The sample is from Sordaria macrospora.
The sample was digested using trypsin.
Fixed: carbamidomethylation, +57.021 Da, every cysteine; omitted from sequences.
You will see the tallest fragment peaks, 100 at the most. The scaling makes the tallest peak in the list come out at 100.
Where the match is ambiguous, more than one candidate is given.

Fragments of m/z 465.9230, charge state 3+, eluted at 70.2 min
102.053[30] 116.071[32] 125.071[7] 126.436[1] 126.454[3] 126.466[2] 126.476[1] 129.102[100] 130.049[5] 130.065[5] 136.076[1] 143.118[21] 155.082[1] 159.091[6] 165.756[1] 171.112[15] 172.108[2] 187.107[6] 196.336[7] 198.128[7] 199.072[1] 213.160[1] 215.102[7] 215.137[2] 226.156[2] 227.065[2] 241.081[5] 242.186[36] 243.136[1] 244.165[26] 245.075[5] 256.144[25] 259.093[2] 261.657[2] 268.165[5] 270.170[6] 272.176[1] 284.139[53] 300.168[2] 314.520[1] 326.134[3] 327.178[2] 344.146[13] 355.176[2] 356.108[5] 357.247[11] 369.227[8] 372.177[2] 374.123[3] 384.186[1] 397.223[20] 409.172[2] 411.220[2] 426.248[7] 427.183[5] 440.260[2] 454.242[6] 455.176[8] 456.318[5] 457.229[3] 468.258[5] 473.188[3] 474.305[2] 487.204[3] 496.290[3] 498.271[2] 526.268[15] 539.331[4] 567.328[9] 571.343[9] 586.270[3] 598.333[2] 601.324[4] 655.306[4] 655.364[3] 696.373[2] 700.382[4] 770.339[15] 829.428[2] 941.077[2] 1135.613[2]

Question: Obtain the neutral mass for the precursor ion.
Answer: With 1.00728 as the proton mass, (m/z − 1.00728) × 3 = 1394.747 Da.

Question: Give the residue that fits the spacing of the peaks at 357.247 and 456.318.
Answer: Between the peaks lies a gap of 99.071, matching valine (V), for which the residue mass is 99.068.

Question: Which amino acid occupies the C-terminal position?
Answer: Proline, symbol P.

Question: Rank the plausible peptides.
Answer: VAPWLEEDVLKP (prob. 0.99)

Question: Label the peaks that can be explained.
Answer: 116.071: y1, 102.053: E immonium, 244.165: y2, 143.118: a2, 397.223: int PWL, 526.268: int PWLE, 171.112: b2, 770.339: int PWLEED, 344.146: int EDV, 357.247: y3, 571.343: y5, 567.328: b5, 426.248: a4, 454.242: b4, 159.091: W immonium, 268.165: b3, 456.318: y4, 468.258: int APWL, 700.382: y6, 539.331: a5, 655.306: int PWLEE, 457.229: int EDVL, 473.188: int EEDV, 326.134: int EDV-H2O, 487.204: int LEED, 355.176: int APW, 829.428: y7, 696.373: b6, 226.156: y2-H2O, 372.177: int LEE